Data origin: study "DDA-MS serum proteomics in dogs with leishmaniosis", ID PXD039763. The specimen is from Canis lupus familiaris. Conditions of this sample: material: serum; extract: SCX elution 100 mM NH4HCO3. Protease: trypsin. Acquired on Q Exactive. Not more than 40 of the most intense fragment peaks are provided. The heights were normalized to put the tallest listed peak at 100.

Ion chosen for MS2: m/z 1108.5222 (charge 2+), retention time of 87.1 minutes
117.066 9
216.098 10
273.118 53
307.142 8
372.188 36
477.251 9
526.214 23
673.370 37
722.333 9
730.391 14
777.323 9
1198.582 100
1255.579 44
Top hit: [Carbamidomethyl]-SQVSSC[Carbamidomethyl]ALQPPDSEPVGIC[Carbamidomethyl]K (40%)
Measured neutral mass: 2215.030 Da
Peak labels: y2 = 307.142, y4 = 477.251, y6 = 673.370, y11 = 1198.582, b2 = 273.118, b3 = 372.188, b7 = 777.323, a1 = 117.066, internal PPDSE = 526.214